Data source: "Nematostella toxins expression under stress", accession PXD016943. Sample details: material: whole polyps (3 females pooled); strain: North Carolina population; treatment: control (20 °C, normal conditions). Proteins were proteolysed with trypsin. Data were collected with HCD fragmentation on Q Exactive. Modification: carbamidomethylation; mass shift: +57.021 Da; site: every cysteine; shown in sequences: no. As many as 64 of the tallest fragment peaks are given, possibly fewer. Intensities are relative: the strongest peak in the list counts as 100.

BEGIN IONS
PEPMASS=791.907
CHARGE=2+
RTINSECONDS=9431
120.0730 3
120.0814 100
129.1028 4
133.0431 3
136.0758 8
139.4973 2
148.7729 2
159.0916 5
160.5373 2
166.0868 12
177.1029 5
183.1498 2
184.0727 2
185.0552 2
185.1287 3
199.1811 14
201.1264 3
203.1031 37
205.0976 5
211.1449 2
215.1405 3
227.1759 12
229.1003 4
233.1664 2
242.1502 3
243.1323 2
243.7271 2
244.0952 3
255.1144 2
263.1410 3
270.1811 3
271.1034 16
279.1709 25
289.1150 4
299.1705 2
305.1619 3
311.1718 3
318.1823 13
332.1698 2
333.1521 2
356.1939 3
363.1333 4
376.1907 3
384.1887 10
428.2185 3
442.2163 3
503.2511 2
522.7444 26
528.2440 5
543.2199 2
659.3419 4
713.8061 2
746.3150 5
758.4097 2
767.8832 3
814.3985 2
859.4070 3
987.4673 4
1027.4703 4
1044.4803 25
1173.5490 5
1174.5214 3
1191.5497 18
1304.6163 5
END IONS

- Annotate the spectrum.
  y1 +F 166.0868
y2 +I 279.1709
b2 +LA 185.1287
b4 +DQ 428.2185
b7 +CTG 746.3150
b8 +L 859.4070
b9 +Q 987.4673
b10 +G 1044.4803
b11 +F 1191.5497
b11-H2O 1173.5490
b11-NH3 1174.5214
int(GF-CO) 177.1029
int(LI-CO) 199.1811
int(GF) 205.0976
int(LI) 227.1759
int(LQ) 242.1502
int(DQ) 244.0952
int(GLQ) 299.1705
int(GFL) 318.1823
int(GLQG) 356.1939
immonium F 120.0814
immonium C(cam) 133.0431

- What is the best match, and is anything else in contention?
  LADQCTGLQGFLIF (near certain)

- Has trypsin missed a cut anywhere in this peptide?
  The peptide contains none.